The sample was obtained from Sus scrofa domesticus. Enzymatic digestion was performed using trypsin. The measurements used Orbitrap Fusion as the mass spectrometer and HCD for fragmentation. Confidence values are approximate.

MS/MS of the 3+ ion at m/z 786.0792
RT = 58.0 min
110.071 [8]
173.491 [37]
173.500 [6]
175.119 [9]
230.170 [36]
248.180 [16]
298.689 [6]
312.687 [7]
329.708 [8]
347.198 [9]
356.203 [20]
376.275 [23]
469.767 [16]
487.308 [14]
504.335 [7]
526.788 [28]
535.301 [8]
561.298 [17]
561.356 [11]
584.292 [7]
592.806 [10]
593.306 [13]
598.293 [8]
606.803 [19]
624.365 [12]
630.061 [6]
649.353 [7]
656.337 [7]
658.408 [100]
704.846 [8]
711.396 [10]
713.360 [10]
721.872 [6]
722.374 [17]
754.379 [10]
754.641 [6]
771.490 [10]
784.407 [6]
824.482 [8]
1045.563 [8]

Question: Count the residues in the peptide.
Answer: 17 residues long.

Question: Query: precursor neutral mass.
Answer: Result 2355.216 Da; calc: (m/z − 1.00728) × 3.

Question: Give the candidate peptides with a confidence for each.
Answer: {"(tmt)-AVSHSLNNC(cam)VNC(cam)LPGQK(tmt)": "99%"}

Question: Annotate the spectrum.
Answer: y4 (658.408) | whole tag (230.170) | b8++ (526.788) | y1 (376.275) | b5++ (356.203) | b9++ (606.803) | b7++ (469.767) | b3 (487.308) | b4 (624.365) | y3 (561.356) | b5 (711.396) | y5 (771.490) | b11++ (713.360) | b5-H2O++ (347.198) | immonium H (110.071) | b9-NH3++ (598.293) | b6 (824.482) | y4++ (329.708) | y7 (1045.563) | b11-NH3++ (704.846) | y2 (504.335) | b10++ (656.337) | b4++ (312.687)

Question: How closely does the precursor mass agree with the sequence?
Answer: theoretical_mz=786.0804; error=-1.5 ppm.

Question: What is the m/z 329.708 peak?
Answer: That's y4++ at m/z 329.708, in other words the last 4 residues (PGQK), charge 2+.

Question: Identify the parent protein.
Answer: Talin 2 (TLN2, A0A8D1AWZ4), residues 1193 to 1209; number of other genes with the same peptide: 5.

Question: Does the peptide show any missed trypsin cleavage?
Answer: No, none.